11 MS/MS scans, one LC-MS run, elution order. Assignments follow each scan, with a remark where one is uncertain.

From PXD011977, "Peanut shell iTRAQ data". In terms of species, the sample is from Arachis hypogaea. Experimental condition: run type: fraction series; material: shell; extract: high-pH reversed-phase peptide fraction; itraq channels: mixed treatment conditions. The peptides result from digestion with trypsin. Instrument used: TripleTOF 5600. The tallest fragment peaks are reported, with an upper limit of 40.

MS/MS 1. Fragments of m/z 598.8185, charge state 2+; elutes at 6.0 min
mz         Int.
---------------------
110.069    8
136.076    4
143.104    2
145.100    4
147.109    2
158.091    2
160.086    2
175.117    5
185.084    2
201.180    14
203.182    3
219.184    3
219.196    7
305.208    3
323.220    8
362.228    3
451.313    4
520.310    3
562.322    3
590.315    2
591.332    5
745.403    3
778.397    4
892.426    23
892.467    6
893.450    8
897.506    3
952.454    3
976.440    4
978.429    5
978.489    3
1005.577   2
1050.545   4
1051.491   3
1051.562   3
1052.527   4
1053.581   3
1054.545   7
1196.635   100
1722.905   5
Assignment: (+304.21)-GSAAATAGMR - 90%
Modified residues: an iTRAQ 8-plex tag on the N-terminus; Monoisotopic mass: 1195.6286 Da; Precursor error: -5.1 ppm; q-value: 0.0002; Protein: MLO-like protein (MLO, A0A444Y7V0); Neutral mass: 1195.622 Da
Matched peaks: y1-NH3 = 158.09, y1 = 175.12, b1 = 362.23, b3 = 520.31, prec-NH3++ = 590.32, b4 = 591.33, b6-H2O = 745.40, prec = 1196.64

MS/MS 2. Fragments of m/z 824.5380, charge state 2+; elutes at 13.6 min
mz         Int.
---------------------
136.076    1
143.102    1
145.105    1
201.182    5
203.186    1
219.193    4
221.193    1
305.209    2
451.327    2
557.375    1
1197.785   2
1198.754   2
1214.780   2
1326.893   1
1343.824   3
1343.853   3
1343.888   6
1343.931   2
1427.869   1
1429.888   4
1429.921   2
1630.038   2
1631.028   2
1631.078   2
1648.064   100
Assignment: (+304.21)-IRPVLTVNK(+304.21) - 60%
Neutral mass: 1647.061 Da
Matched peaks: y1 = 451.33, b2-NH3 = 557.38, b8 = 1197.79, prec = 1648.06

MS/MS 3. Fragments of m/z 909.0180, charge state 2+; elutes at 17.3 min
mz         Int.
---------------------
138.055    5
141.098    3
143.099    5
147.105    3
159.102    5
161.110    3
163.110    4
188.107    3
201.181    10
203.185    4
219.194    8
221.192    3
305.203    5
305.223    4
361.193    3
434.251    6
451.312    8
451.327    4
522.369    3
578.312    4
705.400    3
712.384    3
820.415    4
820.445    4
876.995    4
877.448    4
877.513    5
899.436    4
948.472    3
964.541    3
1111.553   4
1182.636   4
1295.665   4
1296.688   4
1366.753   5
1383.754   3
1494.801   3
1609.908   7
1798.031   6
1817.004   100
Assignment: (+304.21)-ETGLDQYAIAK(+304.21) - 90%
Modified residues: an iTRAQ 8-plex tag on the N-terminus and an iTRAQ 8-plex tag on K11; Monoisotopic mass: 1816.0192 Da; Precursor error: +1.2 ppm; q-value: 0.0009; Protein: CCT-theta (Ahy_A10g046958, A0A445B155); Neutral mass: 1816.021 Da
Matched peaks: b1 = 434.25, y1 = 451.31, b4 = 705.40, b5 = 820.42, b6 = 948.47, b7 = 1111.55, b9 = 1295.67, y10-NH3 = 1366.75, y10 = 1383.75, prec = 1817.00

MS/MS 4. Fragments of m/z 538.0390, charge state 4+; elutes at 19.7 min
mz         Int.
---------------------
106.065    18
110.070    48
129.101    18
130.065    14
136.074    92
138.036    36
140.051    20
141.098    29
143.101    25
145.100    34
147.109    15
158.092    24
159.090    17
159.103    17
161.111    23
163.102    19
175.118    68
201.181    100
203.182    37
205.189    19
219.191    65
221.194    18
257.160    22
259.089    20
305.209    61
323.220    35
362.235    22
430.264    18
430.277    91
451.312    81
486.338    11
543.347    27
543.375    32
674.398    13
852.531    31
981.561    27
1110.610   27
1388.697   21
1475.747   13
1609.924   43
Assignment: (+304.21)-K(+304.21)DEEYDSMLGVVR - 99%
Modified residues: an iTRAQ 8-plex tag on the N-terminus and an iTRAQ 8-plex tag on K1; Monoisotopic mass: 2148.1346 Da; Precursor error: -3.6 ppm; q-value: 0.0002; Protein: Gamma carbonic anhydrase 1 (Ahy_B06g086132, A0A444YWV3); Neutral mass: 2148.127 Da
Matched peaks: imm(Y) = 136.07, y1-NH3 = 158.09, y1 = 175.12, y2-NH3 = 257.16, tag ion = 305.21, y4 = 430.28, y6 = 674.40, b2 = 852.53, b3 = 981.56, b4 = 1110.61, b6 = 1388.70, b7 = 1475.75

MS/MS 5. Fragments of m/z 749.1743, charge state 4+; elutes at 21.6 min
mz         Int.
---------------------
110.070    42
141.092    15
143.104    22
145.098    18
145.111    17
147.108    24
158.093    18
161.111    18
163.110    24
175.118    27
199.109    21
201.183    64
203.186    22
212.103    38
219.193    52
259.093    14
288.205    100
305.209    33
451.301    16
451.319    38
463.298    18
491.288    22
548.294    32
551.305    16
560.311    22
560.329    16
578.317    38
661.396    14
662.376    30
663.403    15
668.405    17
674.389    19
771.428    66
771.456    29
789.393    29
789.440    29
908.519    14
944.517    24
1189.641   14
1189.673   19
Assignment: (+304.21)-WSPNPGATSIGK(+304.21)PAIHPATVDLR - 90%
Modified residues: an iTRAQ 8-plex tag on the N-terminus and an iTRAQ 8-plex tag on K12; Monoisotopic mass: 2992.6708 Da; Precursor error: -0.9 ppm; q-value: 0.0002; Protein: Pyrophosphate--fructose 6-phosphate 1-phosphotransferase subunit alpha (PFP-ALPHA, A0A445B0R4); Neutral mass: 2992.668 Da
Matched peaks: imm(H) = 110.07, y1-NH3 = 158.09, y1 = 175.12, y2 = 288.21, tag ion = 305.21, a1 = 463.30, b1 = 491.29, b2-H2O = 560.31, y13+++ = 560.33, b2 = 578.32, y6 = 674.39, y7 = 771.43, y11 = 1189.67

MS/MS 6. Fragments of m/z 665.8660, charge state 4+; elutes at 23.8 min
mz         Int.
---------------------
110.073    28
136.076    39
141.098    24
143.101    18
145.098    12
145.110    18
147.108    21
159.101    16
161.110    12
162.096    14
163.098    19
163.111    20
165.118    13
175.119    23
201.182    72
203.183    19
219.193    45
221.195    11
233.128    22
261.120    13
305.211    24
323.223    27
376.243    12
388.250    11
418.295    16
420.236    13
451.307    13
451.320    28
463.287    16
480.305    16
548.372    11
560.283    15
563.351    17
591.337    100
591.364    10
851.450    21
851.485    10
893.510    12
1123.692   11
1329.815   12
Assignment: (+304.21)-TGQPYILQTNVFTGGK(+304.21)GDR - 90%
Modified residues: an iTRAQ 8-plex tag on the N-terminus and an iTRAQ 8-plex tag on K16; Monoisotopic mass: 2659.4543 Da; Precursor error: -7.3 ppm; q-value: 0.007; Neutral mass: 2659.435 Da
Matched peaks: imm(Y) = 136.08, y1 = 175.12, tag ion = 305.21, b2 = 463.29, a3 = 563.35, b3 = 591.34, b5 = 851.45, y6 = 893.51

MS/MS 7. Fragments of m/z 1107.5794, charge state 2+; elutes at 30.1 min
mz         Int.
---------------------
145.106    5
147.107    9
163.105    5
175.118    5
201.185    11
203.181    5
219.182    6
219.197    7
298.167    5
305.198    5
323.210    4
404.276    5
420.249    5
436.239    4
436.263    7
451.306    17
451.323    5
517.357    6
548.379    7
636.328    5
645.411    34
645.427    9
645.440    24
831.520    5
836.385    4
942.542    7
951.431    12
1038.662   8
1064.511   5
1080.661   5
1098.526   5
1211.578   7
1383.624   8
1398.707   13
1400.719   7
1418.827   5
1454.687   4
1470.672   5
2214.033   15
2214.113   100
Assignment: (+304.21)-MAEEADLFGDSVPPK(+304.21) - 99%
Modified residues: an iTRAQ 8-plex tag on the N-terminus and an iTRAQ 8-plex tag on K15; Monoisotopic mass: 2213.1499 Da; Precursor error: -2.6 ppm; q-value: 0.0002; Protein: Phosphotransferase (Ahy_B05g074721, A0A444YZK1); Neutral mass: 2213.144 Da
Matched peaks: y1 = 451.32, y2 = 548.38, b3 = 636.33, y3 = 645.43, y5 = 831.52, b6 = 951.43, b7 = 1064.51, b8 = 1211.58, b10 = 1383.62, b11 = 1470.67

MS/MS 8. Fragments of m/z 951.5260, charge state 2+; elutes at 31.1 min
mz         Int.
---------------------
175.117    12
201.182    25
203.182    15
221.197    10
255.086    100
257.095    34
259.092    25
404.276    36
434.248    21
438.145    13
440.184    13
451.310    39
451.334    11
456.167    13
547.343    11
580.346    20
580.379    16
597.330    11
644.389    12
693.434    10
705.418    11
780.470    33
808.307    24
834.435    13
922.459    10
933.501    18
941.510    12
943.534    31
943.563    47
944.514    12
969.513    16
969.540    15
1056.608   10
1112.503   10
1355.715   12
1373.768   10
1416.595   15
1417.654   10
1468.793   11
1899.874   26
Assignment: (+304.21)-EISEAVPIDEVAGIR - 90%
Modified residues: an iTRAQ 8-plex tag on the N-terminus; Monoisotopic mass: 1901.0413 Da; Precursor error: -2.0 ppm; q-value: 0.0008; Protein: NADP-dependent oxidoreductase domain-containing protein (Ahy_A06g027506, A0A445CNX1); Neutral mass: 1901.037 Da
Matched peaks: y1 = 175.12, b1 = 434.25, b2 = 547.34, b5 = 834.44, b6 = 933.50, y9 = 969.54, y13 = 1355.72, y14 = 1468.79

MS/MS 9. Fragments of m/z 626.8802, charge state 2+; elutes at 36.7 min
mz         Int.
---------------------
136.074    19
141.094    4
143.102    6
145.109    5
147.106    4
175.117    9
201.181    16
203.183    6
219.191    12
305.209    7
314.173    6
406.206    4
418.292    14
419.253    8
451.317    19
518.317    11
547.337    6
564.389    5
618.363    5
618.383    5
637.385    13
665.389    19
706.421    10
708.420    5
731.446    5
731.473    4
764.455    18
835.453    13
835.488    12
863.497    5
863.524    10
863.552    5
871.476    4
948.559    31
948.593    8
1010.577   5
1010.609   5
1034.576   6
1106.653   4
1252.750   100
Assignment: (+304.21)-IEALVFTR - 99%
Modified residues: an iTRAQ 8-plex tag on the N-terminus; Monoisotopic mass: 1251.7494 Da; Precursor error: -2.8 ppm; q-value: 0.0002; Neutral mass: 1251.746 Da
Matched peaks: y1 = 175.12, tag ion = 305.21, y3-NH3 = 406.21, b1 = 418.29, b2 = 547.34, prec-NH3++ = 618.36, b3 = 618.38, y6 = 706.42, b4 = 731.47, y7 = 835.45, prec = 1252.75
Probably co-isolated: (+304.21)-NVFVVFYAGEK(+304.21) (3+), giving y1 = 451.32, b3 = 665.39, y4 = 708.42, b4 = 764.46, b5 = 863.52, y5 = 871.48

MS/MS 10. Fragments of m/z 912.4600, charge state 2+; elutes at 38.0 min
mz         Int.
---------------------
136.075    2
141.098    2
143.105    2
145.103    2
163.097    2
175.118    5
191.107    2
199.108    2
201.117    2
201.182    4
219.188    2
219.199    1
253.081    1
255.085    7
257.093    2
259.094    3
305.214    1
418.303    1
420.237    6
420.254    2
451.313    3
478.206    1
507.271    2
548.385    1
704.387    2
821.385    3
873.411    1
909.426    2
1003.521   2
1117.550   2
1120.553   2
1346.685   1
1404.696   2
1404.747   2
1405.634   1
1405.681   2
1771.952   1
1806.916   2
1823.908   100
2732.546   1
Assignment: (+304.21)-DSAENLGELLMGDR - 99%
Modified residues: an iTRAQ 8-plex tag on the N-terminus; Monoisotopic mass: 1822.9038 Da; Precursor error: +0.9 ppm; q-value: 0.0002; Neutral mass: 1822.905 Da
Matched peaks: y1 = 175.12, tag ion = 305.21, b1 = 420.24, y4 = 478.21, b2 = 507.27, y6 = 704.39, b5 = 821.39, y8-NH3 = 873.41, y9 = 1003.52, y10 = 1117.55, b8 = 1120.55, b10 = 1346.69, y13 = 1404.70, prec = 1823.91

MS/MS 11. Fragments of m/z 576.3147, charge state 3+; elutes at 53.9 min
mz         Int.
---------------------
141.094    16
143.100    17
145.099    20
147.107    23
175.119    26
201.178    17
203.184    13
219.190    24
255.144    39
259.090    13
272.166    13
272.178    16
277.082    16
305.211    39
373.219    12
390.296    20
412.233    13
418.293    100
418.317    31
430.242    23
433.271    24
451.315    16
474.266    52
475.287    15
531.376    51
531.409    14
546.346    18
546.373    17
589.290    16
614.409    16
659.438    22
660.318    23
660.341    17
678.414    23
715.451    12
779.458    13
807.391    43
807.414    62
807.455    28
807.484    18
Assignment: (+304.21)-IIM(+15.99)ELFADTTPR - 99%
Modified residues: an iTRAQ 8-plex tag on the N-terminus and oxidation on M3; Monoisotopic mass: 1725.9278 Da; Precursor error: -3.2 ppm; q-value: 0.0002; Neutral mass: 1725.922 Da
Matched peaks: y1 = 175.12, y2-NH3 = 255.14, y2 = 272.17, int. M(+15.99)E = 277.08, tag ion = 305.21, y3 = 373.22, a1 = 390.30, b1 = 418.29, y4 = 474.27, b2 = 531.38, y5 = 589.29, y6 = 660.34, b3 = 678.41, a4 = 779.46, y7 = 807.39, b4 = 807.46